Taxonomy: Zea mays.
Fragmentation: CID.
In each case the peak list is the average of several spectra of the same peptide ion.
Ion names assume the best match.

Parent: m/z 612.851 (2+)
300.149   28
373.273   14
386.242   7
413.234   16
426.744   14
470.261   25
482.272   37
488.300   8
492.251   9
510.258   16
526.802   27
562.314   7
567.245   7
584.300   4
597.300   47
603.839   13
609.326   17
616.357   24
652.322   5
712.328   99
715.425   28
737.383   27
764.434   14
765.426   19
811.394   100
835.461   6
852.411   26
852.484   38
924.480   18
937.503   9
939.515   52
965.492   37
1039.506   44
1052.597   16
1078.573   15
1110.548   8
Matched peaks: 373.273 is y(3); 488.300 is y(4); 616.357 is y(5); 715.425 is y(6); 852.484 is y(7); 426.744 is y(7)²⁺; 939.515 is y(8); 470.261 is y(8)²⁺; 1052.597 is y(9); 526.802 is y(9)²⁺; 562.314 is y(10)²⁺; 510.258 is b(5); 609.326 is b(6); 737.383 is b(7); 852.411 is b(8); 965.492 is b(9); 1078.573 is b(10); 835.461 is y(7)-NH3; 492.251 is b(5)-H2O; 482.272 is a(5); 937.503 is a(9); 603.839 is precursor-H2O²⁺
First choice: TAISHVQN[Deamidated]LIK (prob. 99%)
Modified residues: deamidation on N8
Elemental formula: C54H93N15O17
Calculated mass: 1223.6874 Da
Share of listed intensity explained: 53%
Order taken from the database: none